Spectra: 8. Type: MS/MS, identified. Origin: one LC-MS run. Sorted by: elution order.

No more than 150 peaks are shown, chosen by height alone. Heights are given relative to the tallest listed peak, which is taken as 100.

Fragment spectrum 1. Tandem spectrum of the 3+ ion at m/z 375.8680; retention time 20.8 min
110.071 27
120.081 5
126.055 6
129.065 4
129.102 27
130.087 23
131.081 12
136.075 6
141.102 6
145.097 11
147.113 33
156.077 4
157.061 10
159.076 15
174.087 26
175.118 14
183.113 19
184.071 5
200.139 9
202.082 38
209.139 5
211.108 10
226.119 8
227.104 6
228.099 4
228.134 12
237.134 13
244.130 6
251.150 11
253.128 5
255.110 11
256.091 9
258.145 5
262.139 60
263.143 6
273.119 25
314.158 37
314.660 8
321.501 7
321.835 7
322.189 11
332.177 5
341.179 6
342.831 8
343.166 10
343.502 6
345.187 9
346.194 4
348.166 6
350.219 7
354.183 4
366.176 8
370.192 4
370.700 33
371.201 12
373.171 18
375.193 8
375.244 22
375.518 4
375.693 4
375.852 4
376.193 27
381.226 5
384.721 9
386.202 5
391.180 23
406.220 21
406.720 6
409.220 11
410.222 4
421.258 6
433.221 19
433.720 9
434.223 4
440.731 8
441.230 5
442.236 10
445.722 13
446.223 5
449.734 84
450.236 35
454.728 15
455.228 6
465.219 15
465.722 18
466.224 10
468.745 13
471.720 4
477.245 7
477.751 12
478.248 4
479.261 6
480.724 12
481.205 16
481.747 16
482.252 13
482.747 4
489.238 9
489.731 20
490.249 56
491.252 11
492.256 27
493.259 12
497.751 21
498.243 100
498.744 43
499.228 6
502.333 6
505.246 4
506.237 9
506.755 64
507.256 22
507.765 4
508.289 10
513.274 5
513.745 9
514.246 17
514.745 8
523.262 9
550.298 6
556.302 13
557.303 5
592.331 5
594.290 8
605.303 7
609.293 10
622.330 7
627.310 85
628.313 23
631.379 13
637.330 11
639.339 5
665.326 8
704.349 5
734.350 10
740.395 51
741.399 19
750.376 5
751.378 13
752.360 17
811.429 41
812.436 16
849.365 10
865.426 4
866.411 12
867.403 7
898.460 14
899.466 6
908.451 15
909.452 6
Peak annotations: 147.113: y1 +K | 262.139: y2 +D | 391.180: y3 +E | 490.249: y4 +V | 627.310: y5 +H | 314.158: y5++ | 740.395: y6 +L | 370.700: y6++ | 811.429: y7 +A | 406.220: y7++ | 898.460: y8 +S | 449.734: y8++ | 506.755: y9++ +N | 228.134: b2 +IN | 386.202: b4 +SA | 129.102: y1-H2O | 130.087: y1-NH3 | 244.130: y2-H2O | 373.171: y3-H2O | 609.293: y5-H2O | 440.731: y8-H2O++ | 497.751: y9-H2O++ | 498.243: y9-NH3++ | 211.108: b2-NH3 | 200.139: a2 | 370.192: prec-NH3+++ | 131.081: int SA-CO | 159.076: int SA | 174.087: int NS-CO | 184.071: int NS-H2O | 202.082: int NS | 209.139: int HV-CO | 237.134: int HV | 251.150: int LH | 255.110: int NSA-H2O | 273.119: int NSA | 322.189: int ALH | 348.166: int HVE-H2O | 350.219: int LHV | 366.176: int HVE | 409.220: int SALH | 421.258: int ALHV | 479.261: int LHVE | 481.205: int HVED | 110.071: Imm-H | 263.143: y2 iso1 | 314.660: y5++ iso1 | 371.201: y6++ iso1 | 406.720: y7++ iso1 | 410.222: int SALH iso1 | 441.230: y8-H2O++ iso1 | 450.236: y8++ iso1 | 491.252: y4 iso1 | 498.744: y9-NH3++ iso1 | 507.256: y9++ iso1 | 628.313: y5 iso1 | 741.399: y6 iso1 | 812.436: y7 iso1 | 899.466: y8 iso1
Putative IDs:
- INSALHVEDK: 99%

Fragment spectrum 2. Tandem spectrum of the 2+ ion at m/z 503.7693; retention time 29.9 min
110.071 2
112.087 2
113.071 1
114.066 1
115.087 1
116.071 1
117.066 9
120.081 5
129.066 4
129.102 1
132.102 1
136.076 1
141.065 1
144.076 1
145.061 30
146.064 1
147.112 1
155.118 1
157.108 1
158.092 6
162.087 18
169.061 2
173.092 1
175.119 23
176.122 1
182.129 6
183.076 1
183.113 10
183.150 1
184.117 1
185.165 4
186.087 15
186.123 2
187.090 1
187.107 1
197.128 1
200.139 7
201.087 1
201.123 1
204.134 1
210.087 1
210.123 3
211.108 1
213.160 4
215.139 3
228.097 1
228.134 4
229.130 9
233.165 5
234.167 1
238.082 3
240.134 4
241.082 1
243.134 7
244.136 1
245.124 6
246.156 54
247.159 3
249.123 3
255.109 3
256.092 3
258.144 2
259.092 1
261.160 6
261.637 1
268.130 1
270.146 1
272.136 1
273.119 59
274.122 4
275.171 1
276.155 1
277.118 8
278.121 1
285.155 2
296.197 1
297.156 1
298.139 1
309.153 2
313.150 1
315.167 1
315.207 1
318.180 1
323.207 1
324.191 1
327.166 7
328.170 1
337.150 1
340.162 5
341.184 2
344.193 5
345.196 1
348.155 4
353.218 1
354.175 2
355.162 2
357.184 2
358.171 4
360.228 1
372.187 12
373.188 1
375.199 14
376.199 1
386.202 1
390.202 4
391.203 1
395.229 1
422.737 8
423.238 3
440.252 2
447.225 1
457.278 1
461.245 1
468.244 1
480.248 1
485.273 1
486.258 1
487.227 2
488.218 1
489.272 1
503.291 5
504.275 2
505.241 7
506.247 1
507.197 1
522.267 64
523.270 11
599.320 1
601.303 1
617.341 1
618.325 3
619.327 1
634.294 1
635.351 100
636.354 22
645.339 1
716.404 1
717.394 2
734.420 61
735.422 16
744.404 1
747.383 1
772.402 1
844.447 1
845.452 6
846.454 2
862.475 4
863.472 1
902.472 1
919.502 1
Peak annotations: 175.119: y1 +R | 246.156: y2 +A | 375.199: y3 +E | 522.267: y4 +F | 261.637: y4++ | 635.351: y5 +I | 318.180: y5++ | 734.420: y6 +V | 862.475: y7 +Q | 919.502: y8 +G | 145.061: b2 +SG | 273.119: b3 +Q | 372.187: b4 +V | 485.273: b5 +I | 157.108: y1-H2O | 158.092: y1-NH3 | 229.130: y2-NH3 | 358.171: y3-NH3 | 617.341: y5-H2O | 618.325: y5-NH3 | 716.404: y6-H2O | 717.394: y6-NH3 | 845.452: y7-NH3 | 422.737: y7-H2O++ | 902.472: y8-NH3 | 255.109: b3-H2O | 256.092: b3-NH3 | 354.175: b4-H2O | 355.162: b4-NH3 | 468.244: b5-NH3 | 117.066: a2 | 245.124: a3 | 344.193: a4 | 457.278: a5 | 173.092: int EA-CO | 183.076: int EA-H2O | 185.165: int VI-CO | 186.087: int GQ | 200.139: int QV-CO | 201.087: int EA | 213.160: int VI | 228.134: int QV | 233.165: int IF-CO | 249.123: int FE-CO | 261.160: int IF | 277.118: int FE | 285.155: int GQV | 348.155: int FEA | 360.228: int VIF | 390.202: int IFE | 489.272: int VIFE | 112.087: Imm-R-NH3 | 120.081: Imm-F | 146.064: b2 iso1 | 176.122: y1 iso1 | 187.090: int GQ iso1 | 234.167: int IF-CO iso1 | 247.159: y2 iso1 | 274.122: b3 iso1 | 278.121: int FE iso1 | 345.196: a4 iso1 | 373.188: b4 iso1 | 376.199: y3 iso1 | 391.203: int IFE iso1 | 423.238: y7-H2O++ iso1 | 523.270: y4 iso1 | 619.327: y5-NH3 iso1 | 636.354: y5 iso1 | 735.422: y6 iso1 | 846.454: y7-NH3 iso1 | 863.472: y7 iso1
Putative IDs:
- SGQVIFEAR: 99%

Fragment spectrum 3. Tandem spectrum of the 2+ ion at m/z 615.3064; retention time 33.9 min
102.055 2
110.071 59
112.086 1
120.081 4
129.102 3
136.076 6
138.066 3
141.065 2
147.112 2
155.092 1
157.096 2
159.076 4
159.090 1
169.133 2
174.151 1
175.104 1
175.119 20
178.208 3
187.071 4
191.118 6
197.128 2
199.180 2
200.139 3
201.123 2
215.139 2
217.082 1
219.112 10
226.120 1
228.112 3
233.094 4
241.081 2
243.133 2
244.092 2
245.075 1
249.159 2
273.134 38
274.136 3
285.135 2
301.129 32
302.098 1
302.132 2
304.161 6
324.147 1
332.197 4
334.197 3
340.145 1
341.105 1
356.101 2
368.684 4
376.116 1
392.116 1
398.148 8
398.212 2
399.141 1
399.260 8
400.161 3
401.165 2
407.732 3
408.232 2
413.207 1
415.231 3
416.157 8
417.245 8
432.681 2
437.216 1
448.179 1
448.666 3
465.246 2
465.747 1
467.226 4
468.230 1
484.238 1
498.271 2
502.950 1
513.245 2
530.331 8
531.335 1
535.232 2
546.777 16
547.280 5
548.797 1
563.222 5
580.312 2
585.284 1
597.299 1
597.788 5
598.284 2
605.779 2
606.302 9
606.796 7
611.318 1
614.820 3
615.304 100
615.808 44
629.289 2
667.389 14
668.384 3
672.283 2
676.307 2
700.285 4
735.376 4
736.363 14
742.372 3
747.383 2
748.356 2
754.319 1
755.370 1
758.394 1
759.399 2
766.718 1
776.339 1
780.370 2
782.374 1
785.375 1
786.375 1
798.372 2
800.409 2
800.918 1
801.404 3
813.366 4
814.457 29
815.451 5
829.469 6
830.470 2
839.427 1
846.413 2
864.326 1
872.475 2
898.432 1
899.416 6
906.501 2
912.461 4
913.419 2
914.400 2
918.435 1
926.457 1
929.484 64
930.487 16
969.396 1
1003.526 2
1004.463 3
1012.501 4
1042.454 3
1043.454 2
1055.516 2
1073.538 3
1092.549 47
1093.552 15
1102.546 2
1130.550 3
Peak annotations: 175.119: y1 +R | 304.161: y2 +E | 417.245: y3 +L | 530.331: y4 +I | 667.389: y5 +H | 334.197: y5++ | 814.457: y6 +F | 407.732: y6++ | 929.484: y7 +D | 465.246: y7++ | 1092.549: y8 +Y | 546.777: y8++ | 301.129: b2 +HY | 416.157: b3 +D | 563.222: b4 +F | 700.285: b5 +H | 813.366: b6 +I | 926.457: b7 +L | 912.461: y7-NH3 | 398.148: b3-H2O | 273.134: a2 | 535.232: a4 | 785.375: a6 | 606.302: prec-H2O++ | 615.304: prec++ | 215.139: int LE-CO | 243.133: int LE | 285.135: int FH | 400.161: int DFH | 513.245: int DFHI | 102.055: Imm-E | 110.071: Imm-H | 112.086: Imm-R-NH3 | 120.081: Imm-F | 136.076: Imm-Y | 274.136: a2 iso1 | 302.132: b2 iso1 | 408.232: y6++ iso1 | 465.747: y7++ iso1 | 531.335: y4 iso1 | 547.280: y8++ iso1 | 615.808: prec++ iso1 | 930.487: y7 iso1 | 1093.552: y8 iso1
Putative IDs:
- HYDFHILER: 99%

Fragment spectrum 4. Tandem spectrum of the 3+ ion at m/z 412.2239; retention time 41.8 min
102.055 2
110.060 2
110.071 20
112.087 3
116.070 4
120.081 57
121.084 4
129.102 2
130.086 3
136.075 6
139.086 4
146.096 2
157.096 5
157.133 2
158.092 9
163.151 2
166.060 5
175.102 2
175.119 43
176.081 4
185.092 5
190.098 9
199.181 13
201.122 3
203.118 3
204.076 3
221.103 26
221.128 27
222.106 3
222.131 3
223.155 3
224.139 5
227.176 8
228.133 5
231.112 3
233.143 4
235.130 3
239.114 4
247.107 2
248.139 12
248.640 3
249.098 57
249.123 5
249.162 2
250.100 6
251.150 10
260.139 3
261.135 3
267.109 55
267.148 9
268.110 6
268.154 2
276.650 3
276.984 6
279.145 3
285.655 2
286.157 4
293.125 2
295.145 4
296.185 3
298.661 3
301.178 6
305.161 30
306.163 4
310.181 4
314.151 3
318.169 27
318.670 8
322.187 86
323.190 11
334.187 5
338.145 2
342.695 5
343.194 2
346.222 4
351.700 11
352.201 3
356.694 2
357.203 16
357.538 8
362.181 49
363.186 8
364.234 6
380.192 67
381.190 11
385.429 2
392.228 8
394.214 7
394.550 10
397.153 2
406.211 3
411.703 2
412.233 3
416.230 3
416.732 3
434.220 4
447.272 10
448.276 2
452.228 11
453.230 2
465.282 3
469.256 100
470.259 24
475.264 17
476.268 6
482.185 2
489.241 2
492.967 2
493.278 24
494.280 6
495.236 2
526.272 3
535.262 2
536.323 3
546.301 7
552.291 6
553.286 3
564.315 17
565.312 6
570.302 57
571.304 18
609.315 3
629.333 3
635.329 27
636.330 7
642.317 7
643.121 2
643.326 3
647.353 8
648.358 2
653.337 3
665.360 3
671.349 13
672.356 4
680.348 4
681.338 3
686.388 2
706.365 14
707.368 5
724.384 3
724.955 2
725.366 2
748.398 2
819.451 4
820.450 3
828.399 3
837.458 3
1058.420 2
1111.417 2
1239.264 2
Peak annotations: 175.119: y1 +R | 322.187: y2 +F | 469.256: y3 +F | 235.130: y3++ | 570.302: y4 +T | 285.655: y4++ | 671.349: y5 +T | 267.109: b2 +EH | 380.192: b3 +L | 493.278: b4 +L | 564.315: b5 +A | 665.360: b6 +T | 158.092: y1-NH3 | 305.161: y2-NH3 | 452.228: y3-NH3 | 552.291: y4-H2O | 276.650: y4-H2O++ | 653.337: y5-H2O | 724.384: y6-H2O | 725.366: y6-NH3 | 837.458: y7-H2O | 249.098: b2-H2O | 362.181: b3-H2O | 475.264: b4-H2O | 546.301: b5-H2O | 647.353: b6-H2O | 748.398: b7-H2O | 102.055: a1 | 239.114: a2 | 465.282: a4 | 199.181: int LL-CO | 221.128: int TF-CO | 223.155: int HL-CO | 227.176: int LL | 231.112: int TF-H2O | 249.123: int TF | 251.150: int HL | 267.148: int FF-CO | 295.145: int FF | 364.234: int HLL | 110.071: Imm-H | 112.087: Imm-R-NH3 | 120.081: Imm-F | 121.084: Imm-F iso1 | 222.131: int TF-CO iso1 | 250.100: b2-H2O iso1 | 268.110: b2 iso1 | 268.154: int FF-CO iso1 | 306.163: y2-NH3 iso1 | 323.190: y2 iso1 | 363.186: b3-H2O iso1 | 453.230: y3-NH3 iso1 | 470.259: y3 iso1 | 476.268: b4-H2O iso1 | 494.280: b4 iso1 | 571.304: y4 iso1 | 648.358: b6-H2O iso1 | 672.356: y5 iso1
Putative IDs:
- EHLLATTFFR: 99%

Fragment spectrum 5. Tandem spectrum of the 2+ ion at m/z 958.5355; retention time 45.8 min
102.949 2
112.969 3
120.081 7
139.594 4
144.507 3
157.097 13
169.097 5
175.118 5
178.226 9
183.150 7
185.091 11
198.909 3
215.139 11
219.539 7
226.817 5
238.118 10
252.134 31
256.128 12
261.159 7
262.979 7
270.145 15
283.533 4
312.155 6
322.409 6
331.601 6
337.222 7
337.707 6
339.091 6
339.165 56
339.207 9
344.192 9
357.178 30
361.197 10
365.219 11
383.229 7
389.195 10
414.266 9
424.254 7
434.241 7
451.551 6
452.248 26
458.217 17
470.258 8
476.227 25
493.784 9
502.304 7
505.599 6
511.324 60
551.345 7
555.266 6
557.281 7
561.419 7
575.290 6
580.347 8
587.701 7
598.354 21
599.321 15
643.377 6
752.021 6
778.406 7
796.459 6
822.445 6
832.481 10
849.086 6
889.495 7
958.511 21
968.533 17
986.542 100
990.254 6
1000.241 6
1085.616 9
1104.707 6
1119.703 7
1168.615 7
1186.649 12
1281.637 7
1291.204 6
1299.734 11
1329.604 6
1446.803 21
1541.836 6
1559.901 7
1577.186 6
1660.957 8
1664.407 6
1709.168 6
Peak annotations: 414.266: y4 | 511.324: y5 +P | 598.354: y6 +S | 832.481: y8 +PH | 889.495: y9 +G | 986.542: y10 +P | 493.784: y10++ | 1085.616: y11 +V | 1186.649: y12 +T | 1299.734: y13 +L | 1446.803: y14 +F | 1559.901: y15 +I | 1660.957: y16 +T | 185.091: b2 +SP | 256.128: b3 +A | 357.178: b4 +T | 470.258: b5 +I | 580.347: y6-H2O | 968.533: y10-H2O | 822.445: y16-NH3++ | 238.118: b3-H2O | 339.165: b4-H2O | 452.248: b5-H2O | 599.321: b6-H2O | 1541.836: b16-H2O | 157.097: a2 | 169.097: int PA | 215.139: int TI | 252.134: int PGP | 261.159: int IF | 270.145: int PAT | 365.219: int PGPI | 383.229: int PATI | 389.195: int PGPH | 476.227: int PGPHS | 643.377: int PATIFL | 120.081: Imm-F
Putative IDs:
- SPATIFLTVPGPHSPGPIK: 99%

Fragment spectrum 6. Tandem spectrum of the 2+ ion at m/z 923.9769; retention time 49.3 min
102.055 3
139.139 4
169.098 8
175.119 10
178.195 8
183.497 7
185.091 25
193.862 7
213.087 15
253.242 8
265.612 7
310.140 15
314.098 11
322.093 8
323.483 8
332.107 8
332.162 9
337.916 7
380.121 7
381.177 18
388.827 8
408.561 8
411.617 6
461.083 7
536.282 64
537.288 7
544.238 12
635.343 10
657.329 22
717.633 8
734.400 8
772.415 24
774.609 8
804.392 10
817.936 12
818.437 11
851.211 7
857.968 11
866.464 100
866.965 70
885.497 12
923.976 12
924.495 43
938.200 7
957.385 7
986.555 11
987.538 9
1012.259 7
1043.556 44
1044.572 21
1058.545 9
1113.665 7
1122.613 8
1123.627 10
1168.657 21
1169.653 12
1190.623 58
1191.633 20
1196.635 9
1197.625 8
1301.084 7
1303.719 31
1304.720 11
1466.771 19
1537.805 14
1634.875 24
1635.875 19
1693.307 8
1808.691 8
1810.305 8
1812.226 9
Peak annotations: 175.119: y1 +R | 536.282: y4 +PYT | 635.343: y5 +V | 772.415: y6 +H | 885.497: y7 +I | 986.555: y8 +T | 1043.556: y9 +G | 1190.623: y10 +F | 1303.719: y11 +L | 1466.771: y12 +Y | 1537.805: y13 +A | 1634.875: y14 +P | 817.936: y14++ | 866.464: y15++ +P | 213.087: b2 +DP | 310.140: b3 +P | 381.177: b4 +A | 544.238: b5 +Y | 657.329: b6 +L | 804.392: b7 +F | 857.968: y15-NH3++ | 185.091: a2 | 923.976: prec++ | 169.098: int PA | 332.162: int PAY | 537.288: y4 iso1 | 818.437: y14++ iso1 | 866.965: y15++ iso1 | 1191.633: y10 iso1 | 1304.720: y11 iso1 | 1635.875: y14 iso1
Putative IDs:
- DPPAYLFGTIHVPYTR: 99%

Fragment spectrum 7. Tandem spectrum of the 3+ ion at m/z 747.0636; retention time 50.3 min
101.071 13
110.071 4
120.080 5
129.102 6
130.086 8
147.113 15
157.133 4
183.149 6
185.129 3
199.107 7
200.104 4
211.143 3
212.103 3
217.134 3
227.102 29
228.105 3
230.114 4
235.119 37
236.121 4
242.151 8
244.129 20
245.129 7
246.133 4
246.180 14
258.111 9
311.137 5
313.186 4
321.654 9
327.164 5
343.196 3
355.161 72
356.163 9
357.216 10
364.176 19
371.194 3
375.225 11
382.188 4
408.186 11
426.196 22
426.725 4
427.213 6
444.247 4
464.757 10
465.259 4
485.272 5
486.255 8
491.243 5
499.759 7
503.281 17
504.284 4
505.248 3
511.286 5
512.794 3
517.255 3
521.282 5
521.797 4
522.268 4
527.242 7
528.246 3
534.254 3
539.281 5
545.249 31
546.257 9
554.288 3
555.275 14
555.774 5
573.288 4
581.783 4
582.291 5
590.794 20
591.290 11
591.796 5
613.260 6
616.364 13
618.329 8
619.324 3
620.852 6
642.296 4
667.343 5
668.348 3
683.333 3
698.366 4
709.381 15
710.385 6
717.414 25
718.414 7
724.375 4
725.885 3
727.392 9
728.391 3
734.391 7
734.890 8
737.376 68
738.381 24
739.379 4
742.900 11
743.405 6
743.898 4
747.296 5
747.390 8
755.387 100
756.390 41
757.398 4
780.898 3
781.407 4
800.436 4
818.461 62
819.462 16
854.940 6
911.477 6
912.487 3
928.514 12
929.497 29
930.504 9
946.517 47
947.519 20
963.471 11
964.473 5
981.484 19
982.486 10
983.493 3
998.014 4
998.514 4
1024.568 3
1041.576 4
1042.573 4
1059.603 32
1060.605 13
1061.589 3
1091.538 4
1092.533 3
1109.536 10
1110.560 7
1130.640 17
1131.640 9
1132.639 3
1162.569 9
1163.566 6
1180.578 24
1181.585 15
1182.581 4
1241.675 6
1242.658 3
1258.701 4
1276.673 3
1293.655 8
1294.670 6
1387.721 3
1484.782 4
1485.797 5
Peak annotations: 147.113: y1 +K | 246.180: y2 +V | 375.225: y3 +E | 503.281: y4 +Q | 616.364: y5 +L | 717.414: y6 +T | 818.461: y7 +T | 946.517: y8 +Q | 1059.603: y9 +L | 1130.640: y10 +A | 1258.701: y11 +Q | 1484.782: y13 +PE | 742.900: y13++ | 929.497: y16++ +YPI | 235.119: b2 +HP | 382.188: b3 +F | 545.249: b4 +Y | 642.296: b5 +P | 321.654: b5++ | 755.387: b6 +I | 426.725: b7++ +P | 981.484: b8 +E | 491.243: b8++ | 1109.536: b9 +Q | 555.275: b9++ | 1180.578: b10 +A | 590.794: b10++ | 1293.655: b11 +L | 129.102: y1-H2O | 130.086: y1-NH3 | 357.216: y3-H2O | 485.272: y4-H2O | 486.255: y4-NH3 | 928.514: y8-H2O | 464.757: y8-H2O++ | 521.797: y9-NH3++ | 1241.675: y11-NH3 | 620.852: y11-H2O++ | 734.391: y13-NH3++ | 364.176: b3-H2O | 527.242: b4-H2O | 737.376: b6-H2O | 963.471: b8-H2O | 1091.538: b9-H2O | 1162.569: b10-H2O | 581.783: b10-H2O++ | 517.255: a4 | 727.392: a6 | 157.133: int AL-CO | 183.149: int PI-CO | 185.129: int AL | 199.107: int PE-CO | 200.104: int QA | 211.143: int PI | 212.103: int QT-H2O | 217.134: int PF-CO | 227.102: int PE | 230.114: int QT | 242.151: int LQ | 245.129: int PF | 311.137: int FY | 313.186: int QAL | 343.196: int LQT | 355.161: int PEQ | 371.194: int LQE | 426.196: int PEQA | 444.247: int LQTT | 539.281: int PEQAL | 618.329: int PFYPI | 667.343: int PEQALQ | 101.071: Imm-Q | 110.071: Imm-H | 120.080: Imm-F | 228.105: int PE iso1 | 236.121: b2 iso1 | 356.163: int PEQ iso1 | 465.259: y8-H2O++ iso1 | 504.284: y4 iso1 | 528.246: b4-H2O iso1 | 546.257: b4 iso1 | 555.774: b9++ iso1 | 591.290: b10++ iso1 | 591.796: b10++ iso2 | 668.348: int PEQALQ iso1 | 718.414: y6 iso1 | 728.391: a6 iso1 | 734.890: y13-NH3++ iso1 | 738.381: b6-H2O iso1 | 739.379: b6-H2O iso2 | 743.405: y13++ iso1 | 756.390: b6 iso1 | 757.398: b6 iso2 | 819.462: y7 iso1 | 947.519: y8 iso1 | 964.473: b8-H2O iso1 | 982.486: b8 iso1 | 983.493: b8 iso2 | 1060.605: y9 iso1 | 1092.533: b9-H2O iso1 | 1131.640: y10 iso1 | 1132.639: y10 iso2 | 1163.566: b10-H2O iso1 | 1181.585: b10 iso1 | 1182.581: b10 iso2 | 1294.670: b11 iso1 | 1485.797: y13 iso1
Putative IDs:
- HPFYPIPEQALQTTLQEVK: 99%

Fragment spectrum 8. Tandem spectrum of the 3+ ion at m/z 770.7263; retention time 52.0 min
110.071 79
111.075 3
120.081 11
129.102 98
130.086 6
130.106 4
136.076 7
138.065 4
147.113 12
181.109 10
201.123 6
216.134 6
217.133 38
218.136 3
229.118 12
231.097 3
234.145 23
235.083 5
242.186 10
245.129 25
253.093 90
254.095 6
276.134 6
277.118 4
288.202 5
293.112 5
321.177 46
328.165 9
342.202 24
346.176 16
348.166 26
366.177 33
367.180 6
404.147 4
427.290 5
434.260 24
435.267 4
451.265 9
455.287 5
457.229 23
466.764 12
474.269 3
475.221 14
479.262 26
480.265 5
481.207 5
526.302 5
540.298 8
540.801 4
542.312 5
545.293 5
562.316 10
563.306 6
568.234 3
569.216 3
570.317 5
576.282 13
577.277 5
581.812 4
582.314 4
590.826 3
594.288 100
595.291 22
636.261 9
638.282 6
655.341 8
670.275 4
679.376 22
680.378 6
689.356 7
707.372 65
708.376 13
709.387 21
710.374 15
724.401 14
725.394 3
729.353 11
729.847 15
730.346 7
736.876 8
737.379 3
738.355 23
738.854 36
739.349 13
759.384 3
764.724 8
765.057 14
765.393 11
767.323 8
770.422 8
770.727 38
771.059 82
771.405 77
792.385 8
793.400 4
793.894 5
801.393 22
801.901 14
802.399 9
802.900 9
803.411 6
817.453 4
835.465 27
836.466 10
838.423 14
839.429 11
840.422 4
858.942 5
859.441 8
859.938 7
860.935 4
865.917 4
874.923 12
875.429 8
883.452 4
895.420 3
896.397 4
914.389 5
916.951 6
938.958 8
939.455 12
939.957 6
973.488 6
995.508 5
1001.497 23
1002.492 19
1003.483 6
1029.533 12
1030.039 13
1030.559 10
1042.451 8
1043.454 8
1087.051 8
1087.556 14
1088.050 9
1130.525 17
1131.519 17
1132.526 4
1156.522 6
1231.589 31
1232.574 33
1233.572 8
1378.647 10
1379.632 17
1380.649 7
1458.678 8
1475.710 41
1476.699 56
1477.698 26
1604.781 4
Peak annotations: 147.113: y1 +K | 234.145: y2 +S | 321.177: y3 +S | 434.260: y4 +I | 562.316: y5 +Q | 709.387: y6 +F | 838.423: y7 +E | 1001.497: y8 +Y | 1130.525: y9 +E | 1231.589: y10 +T | 1378.647: y11 +F | 1475.710: y12 +P | 738.355: y12++ | 858.942: y14++ +LK | 1029.533: y17++ +LLD | 1087.051: y18++ +D | 253.093: b2 +HD | 366.177: b3 +L | 479.262: b4 +L | 594.288: b5 +D | 707.372: b6 +L | 835.465: b7 +K | 466.764: b8++ +P | 540.298: b9++ +F | 590.826: b10++ +T | 655.341: b11++ +E | 736.876: b12++ +Y | 801.393: b13++ +E | 874.923: b14++ +F | 938.958: b15++ +Q | 995.508: b16++ +I | 129.102: y1-H2O | 130.086: y1-NH3 | 216.134: y2-H2O | 545.293: y5-NH3 | 1458.678: y12-NH3 | 729.353: y12-H2O++ | 729.847: y12-NH3++ | 793.400: y13-H2O++ | 793.894: y13-NH3++ | 235.083: b2-H2O | 348.166: b3-H2O | 576.282: b5-H2O | 689.356: b6-H2O | 817.453: b7-H2O | 581.812: b10-H2O++ | 792.385: b13-H2O++ | 865.917: b14-H2O++ | 451.265: a4 | 679.376: a6 | 764.724: prec-H2O+++ | 765.057: prec-NH3+++ | 770.727: prec+++ | 201.123: int IS | 217.133: int PF-CO | 229.118: int DL | 231.097: int TE | 242.186: int LK | 245.129: int PF | 276.134: int FQ | 277.118: int EF | 293.112: int EY | 328.165: int PFT-H2O | 342.202: int DLL | 346.176: int PFT | 455.287: int LLDL | 457.229: int DLLD | 474.269: int KPFT | 475.221: int PFTE | 638.282: int PFTEY | 767.323: int PFTEYE | 110.071: Imm-H | 120.081: Imm-F | 136.076: Imm-Y | 111.075: Imm-H iso1 | 130.106: y1-H2O iso1 | 218.136: int PF-CO iso1 | 254.095: b2 iso1 | 367.180: b3 iso1 | 435.267: y4 iso1 | 480.265: b4 iso1 | 540.801: b9++ iso1 | 582.314: b10-H2O++ iso1 | 595.291: b5 iso1 | 680.378: a6 iso1 | 708.376: b6 iso1 | 730.346: y12-NH3++ iso1 | 737.379: b12++ iso1 | 738.854: y12++ iso1 | 739.349: y12++ iso2 | 765.393: prec-NH3+++ iso1 | 771.059: prec+++ iso1 | 801.901: b13++ iso1 | 802.399: b13++ iso2 | 802.900: b13++ iso3 | 836.466: b7 iso1 | 839.429: y7 iso1 | 859.441: y14++ iso1 | 859.938: y14++ iso2 | 875.429: b14++ iso1 | 939.455: b15++ iso1 | 939.957: b15++ iso2 | 1002.492: y8 iso1 | 1030.039: y17++ iso1 | 1087.556: y18++ iso1 | 1088.050: y18++ iso2 | 1131.519: y9 iso1 | 1132.526: y9 iso2
Putative IDs:
- HDLLDLKPFTEYEFQISSK: 99%

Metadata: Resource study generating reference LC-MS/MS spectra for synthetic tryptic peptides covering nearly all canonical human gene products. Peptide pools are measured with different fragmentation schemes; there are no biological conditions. Experimental condition: run type: standard. How were the ions fragmented? By HCD. Sample: chemically synthesised peptides.